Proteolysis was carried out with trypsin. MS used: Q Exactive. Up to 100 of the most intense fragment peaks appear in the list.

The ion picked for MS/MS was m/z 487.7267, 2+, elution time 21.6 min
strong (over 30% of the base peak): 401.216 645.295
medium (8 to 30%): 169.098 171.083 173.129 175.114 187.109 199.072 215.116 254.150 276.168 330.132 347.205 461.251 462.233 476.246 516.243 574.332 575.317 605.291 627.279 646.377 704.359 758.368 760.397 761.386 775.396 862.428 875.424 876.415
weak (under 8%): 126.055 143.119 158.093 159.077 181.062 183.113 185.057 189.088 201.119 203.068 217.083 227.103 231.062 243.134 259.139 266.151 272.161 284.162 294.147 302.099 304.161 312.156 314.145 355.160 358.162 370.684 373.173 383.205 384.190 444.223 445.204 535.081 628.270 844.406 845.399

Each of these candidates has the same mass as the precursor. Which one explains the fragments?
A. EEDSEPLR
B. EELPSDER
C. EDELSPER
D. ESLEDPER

ESLEDPER, listed as D.

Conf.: high
Labelled peaks: {"y2": 304.161, "y3": 401.216, "y4": 516.243, "y5": 645.295, "y6": 758.368, "y7": 845.399, "b2": 217.083, "y1-17": 158.093, "y3-18": 383.205, "y3-17": 384.190, "y5-18": 627.279, "y5-17": 628.270, "y5-18^2": 314.145, "y6-18^2": 370.684, "b2-18": 199.072, "b3-18": 312.156, "a2": 189.088, "int(LED)": 358.162}
Further peaks fit a co-eluting peptide: VDDALNATR (2+), giving y2 276.168, b3 330.132, y3 347.205, y4 461.251, y5 574.332, y7 760.397, y8 875.424